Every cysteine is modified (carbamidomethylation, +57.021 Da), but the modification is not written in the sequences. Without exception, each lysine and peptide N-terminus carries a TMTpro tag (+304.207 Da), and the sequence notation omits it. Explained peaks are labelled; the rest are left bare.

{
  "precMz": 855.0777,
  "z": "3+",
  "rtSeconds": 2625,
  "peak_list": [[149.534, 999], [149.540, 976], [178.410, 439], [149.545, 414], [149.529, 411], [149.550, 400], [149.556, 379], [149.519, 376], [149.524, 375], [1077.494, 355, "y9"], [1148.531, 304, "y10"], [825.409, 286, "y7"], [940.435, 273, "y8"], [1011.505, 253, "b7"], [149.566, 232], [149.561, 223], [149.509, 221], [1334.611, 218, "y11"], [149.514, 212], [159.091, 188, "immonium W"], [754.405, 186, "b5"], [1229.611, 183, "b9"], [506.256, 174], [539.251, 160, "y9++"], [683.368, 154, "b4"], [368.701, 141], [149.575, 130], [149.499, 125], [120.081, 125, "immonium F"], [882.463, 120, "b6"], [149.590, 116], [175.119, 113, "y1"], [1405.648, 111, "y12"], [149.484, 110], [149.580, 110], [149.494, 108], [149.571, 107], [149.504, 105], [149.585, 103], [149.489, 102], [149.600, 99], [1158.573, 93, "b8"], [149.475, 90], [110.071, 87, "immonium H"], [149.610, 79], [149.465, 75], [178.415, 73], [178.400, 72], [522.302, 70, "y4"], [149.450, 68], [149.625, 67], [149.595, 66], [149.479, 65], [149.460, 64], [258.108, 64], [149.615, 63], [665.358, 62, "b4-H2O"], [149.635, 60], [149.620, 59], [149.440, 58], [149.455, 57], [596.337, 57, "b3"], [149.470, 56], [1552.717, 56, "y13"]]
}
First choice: SFGSAQEFAWAHDSSEYAIR
Conf.: 99%
PTMs: only the fixed ones; Elemental formula: C109[13C]7H164N28[15N]2O36; Calculated mass: 2562.2100 Da; Error: +0.5 ppm; Cleavages seen: 13 of 19; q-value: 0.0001; Taxon: Homo sapiens; Neutral mass: 2562.211 Da

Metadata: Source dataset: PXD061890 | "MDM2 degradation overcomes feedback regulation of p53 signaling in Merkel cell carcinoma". This sample is of Homo sapiens origin. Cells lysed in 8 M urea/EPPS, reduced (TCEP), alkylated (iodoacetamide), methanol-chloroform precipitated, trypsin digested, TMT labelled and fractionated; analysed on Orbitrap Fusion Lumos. Cleavage enzyme: trypsin. Spectra were acquired by HCD fragmentation; the instrument was Orbitrap Fusion Lumos.